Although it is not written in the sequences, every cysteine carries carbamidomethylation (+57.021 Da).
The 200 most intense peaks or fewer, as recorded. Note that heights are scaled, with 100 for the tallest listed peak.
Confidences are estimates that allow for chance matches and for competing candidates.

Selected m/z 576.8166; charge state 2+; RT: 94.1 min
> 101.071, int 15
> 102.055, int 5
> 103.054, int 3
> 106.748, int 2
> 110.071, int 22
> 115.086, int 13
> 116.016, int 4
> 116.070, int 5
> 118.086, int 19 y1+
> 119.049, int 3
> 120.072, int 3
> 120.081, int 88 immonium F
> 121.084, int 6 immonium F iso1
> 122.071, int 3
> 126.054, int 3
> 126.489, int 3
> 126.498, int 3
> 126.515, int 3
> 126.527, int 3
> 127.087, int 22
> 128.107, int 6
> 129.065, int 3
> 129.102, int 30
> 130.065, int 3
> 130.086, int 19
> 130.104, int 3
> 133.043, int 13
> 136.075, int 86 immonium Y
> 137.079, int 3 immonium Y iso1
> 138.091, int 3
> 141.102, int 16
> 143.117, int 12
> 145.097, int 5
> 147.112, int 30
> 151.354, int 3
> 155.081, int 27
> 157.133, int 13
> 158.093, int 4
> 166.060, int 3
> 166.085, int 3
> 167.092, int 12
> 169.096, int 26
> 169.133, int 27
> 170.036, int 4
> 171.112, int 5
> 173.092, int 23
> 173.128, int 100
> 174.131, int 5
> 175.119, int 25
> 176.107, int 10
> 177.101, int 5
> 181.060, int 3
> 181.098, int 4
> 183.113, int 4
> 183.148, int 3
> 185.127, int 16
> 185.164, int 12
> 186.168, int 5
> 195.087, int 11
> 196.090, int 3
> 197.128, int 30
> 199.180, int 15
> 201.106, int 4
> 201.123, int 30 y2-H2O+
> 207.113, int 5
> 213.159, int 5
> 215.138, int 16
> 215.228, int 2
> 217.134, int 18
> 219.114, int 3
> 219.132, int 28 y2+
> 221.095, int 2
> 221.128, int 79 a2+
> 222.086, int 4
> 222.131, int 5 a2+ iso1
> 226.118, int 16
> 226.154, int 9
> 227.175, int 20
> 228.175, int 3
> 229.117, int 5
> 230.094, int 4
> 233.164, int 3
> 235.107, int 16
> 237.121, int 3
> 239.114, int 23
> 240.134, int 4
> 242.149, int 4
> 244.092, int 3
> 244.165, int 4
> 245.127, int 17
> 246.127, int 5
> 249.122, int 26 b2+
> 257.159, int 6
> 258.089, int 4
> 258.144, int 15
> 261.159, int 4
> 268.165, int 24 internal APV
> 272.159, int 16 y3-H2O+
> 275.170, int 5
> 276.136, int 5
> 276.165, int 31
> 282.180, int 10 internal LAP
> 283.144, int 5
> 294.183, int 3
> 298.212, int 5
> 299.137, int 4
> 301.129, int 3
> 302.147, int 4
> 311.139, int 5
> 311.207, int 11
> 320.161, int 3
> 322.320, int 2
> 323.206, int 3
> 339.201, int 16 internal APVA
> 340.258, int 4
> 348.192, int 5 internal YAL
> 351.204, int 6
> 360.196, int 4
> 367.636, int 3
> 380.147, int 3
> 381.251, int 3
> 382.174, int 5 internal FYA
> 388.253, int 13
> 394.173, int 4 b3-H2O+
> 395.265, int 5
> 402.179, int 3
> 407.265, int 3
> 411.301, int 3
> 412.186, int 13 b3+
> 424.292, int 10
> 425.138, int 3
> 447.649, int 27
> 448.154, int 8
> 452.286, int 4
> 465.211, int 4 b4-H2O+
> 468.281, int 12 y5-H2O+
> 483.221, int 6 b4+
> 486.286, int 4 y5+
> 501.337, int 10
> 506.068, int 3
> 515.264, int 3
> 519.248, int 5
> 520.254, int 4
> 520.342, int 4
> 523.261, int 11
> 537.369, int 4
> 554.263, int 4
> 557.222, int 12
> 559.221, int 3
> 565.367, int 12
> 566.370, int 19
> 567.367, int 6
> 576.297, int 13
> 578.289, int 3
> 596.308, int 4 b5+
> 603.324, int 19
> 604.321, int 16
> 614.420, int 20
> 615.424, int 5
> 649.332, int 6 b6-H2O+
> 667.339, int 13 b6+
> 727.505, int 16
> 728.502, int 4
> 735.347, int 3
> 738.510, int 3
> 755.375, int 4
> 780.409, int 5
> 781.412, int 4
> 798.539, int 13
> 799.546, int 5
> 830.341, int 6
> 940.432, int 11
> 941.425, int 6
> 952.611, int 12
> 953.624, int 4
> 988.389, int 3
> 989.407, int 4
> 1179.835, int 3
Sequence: TFYALAPVATV
P(correct): 90%
Modified residues: none
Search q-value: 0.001
Protein match: Gastric triacylglycerol lipase (LIPF, P07098)
Residues: 194-204
Organism: Homo sapiens
Observed mass: 1151.619 Da
Termini: one end was not made by the enzyme
Stretches of unproven order: T1-F2, P7-A9

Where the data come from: The study's record names Mycobacterium tuberculosis and Homo sapiens. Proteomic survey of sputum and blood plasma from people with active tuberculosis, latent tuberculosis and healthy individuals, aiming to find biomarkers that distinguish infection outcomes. Experimental condition: extract: FASP tryptic digest. Digestion enzyme: trypsin. The instrument was Q Exactive, and the fragmentation method was HCD.